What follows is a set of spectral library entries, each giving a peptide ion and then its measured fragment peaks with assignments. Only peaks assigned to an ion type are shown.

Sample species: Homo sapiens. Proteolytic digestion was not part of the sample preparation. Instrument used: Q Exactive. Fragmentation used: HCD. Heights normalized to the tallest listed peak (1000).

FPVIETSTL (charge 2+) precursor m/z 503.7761
120.081   346 Imm-F
132.102   1000 y1
215.139   110 y2-H2O
217.133   104 a2
233.150   269 y2
245.128   159 b2
310.213   134 internal PVI
344.199   137 b3
439.254   160 internal PVIE
457.282   126 b4
586.324   140 b5
687.370   106 b6
756.391   123 b7-H2O
ID confidence: secure, 99%

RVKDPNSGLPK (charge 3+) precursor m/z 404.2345
129.102   1000 y1-H2O
130.086   203 y1-NH3
147.113   323 y1
226.155   240 y2-H2O
241.147   170 b4-H2O++
244.165   695 y2
250.153   282 b4++
347.186   142 b6-NH3++
356.703   221 y7++
419.214   181 b8-NH3++
427.725   121 b8++
475.265   166 b9-H2O++
475.756   290 b9-NH3++
484.269   284 b9++
499.299   504 b4
501.303   255 y5
615.347   114 y6
ID confidence: secure, 99%